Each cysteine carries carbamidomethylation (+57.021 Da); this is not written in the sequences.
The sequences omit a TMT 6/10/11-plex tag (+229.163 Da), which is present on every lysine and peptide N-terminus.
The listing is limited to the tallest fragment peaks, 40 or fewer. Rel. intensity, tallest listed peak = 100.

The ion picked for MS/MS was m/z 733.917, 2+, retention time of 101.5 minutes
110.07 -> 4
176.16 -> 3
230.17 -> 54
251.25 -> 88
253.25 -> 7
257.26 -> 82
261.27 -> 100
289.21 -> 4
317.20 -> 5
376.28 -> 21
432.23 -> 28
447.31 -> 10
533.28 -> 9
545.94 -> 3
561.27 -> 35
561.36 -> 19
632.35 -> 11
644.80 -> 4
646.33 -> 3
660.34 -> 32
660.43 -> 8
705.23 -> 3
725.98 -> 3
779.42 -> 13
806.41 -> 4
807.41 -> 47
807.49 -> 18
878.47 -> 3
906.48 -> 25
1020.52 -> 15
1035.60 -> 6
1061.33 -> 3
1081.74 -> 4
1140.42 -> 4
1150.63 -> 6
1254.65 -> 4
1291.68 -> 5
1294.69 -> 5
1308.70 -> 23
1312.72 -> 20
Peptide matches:
- SDEVFVNAK, probability 99%
Mods: only the fixed ones; Elemental formula: C60[13C]8H109N13[15N]2O20; Matched intensity: 49%; Backbone bonds with an ion: 8 of 8; Protein match: non-specific serine/threonine protein kinase (MGAL_10B094102, A0A8B6HFZ0); Order not fixed by the main ion series: none
Ion assignments:
ion	m/z
tag ion	230.17
a1	289.21
b1	317.20
y1	376.28
b2	432.23
y2	447.31
a3	533.28
b3	561.27
y3	561.36
a4	632.35
b4	660.34
y4	660.43
a5	779.42
b5	807.41
y5	807.49
b6	906.48
b7	1020.52
y7	1035.60
y8	1150.63

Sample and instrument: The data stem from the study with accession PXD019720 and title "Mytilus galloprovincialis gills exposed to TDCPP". Sample from Mytilus galloprovincialis. Experimental condition: run type: fraction series; material: gills; mixed conditions: control, solvent control (acetone) and TDCPP 10 µg/L at 7 and 28 days; extract: high pH reversed-phase peptide fraction; fraction: fraction 4. Proteolytic enzyme: trypsin. MS/MS acquired on LTQ Orbitrap Elite.